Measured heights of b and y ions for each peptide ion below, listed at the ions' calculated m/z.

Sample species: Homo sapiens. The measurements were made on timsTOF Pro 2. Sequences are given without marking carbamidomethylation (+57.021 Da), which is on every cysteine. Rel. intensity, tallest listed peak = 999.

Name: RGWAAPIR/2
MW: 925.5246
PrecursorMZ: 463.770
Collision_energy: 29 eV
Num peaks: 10
385.256 377 y_3
400.209 396 b_3
456.293 361 y_4
471.246 262 b_4
527.330 293 y_5
542.283 412 b_5
639.336 349 b_6
713.409 385 y_6
752.420 745 b_7
770.431 999 y_7

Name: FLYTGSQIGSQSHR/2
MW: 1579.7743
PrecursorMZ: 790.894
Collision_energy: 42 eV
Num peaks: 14
399.210 673 y_3
424.223 930 b_3
582.292 514 b_5
614.300 524 y_5
671.322 682 y_6
784.406 653 y_7
797.383 524 b_7
910.467 673 b_8
912.465 682 y_8
999.497 999 y_9
1056.518 425 y_10
1157.566 514 y_11
1320.629 910 y_12
1433.713 415 y_13

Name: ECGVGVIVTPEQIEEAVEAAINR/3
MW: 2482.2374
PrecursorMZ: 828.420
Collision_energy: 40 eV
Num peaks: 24
347.102 765 b_3
402.246 364 y_3
473.283 450 y_4
544.320 450 y_5
551.280 604 y_10++
602.260 728 b_6
673.363 407 y_6
715.344 697 b_7
772.431 500 y_7
784.899 240 y_14++
814.413 166 b_8
835.423 999 y_15++
843.468 382 y_8
915.460 450 b_9
941.499 395 y_17++
972.511 389 y_9
1101.553 537 y_10
1141.556 259 b_11
1214.638 228 y_11
1269.614 148 b_12
1342.696 376 y_12
1382.698 204 b_13
1471.739 296 y_13
1568.792 154 y_14

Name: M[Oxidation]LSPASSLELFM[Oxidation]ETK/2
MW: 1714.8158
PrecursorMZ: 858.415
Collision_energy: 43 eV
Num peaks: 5
671.307 699 y_5
690.313 342 b_7
784.391 999 y_6
803.397 929 b_8
1045.523 622 b_10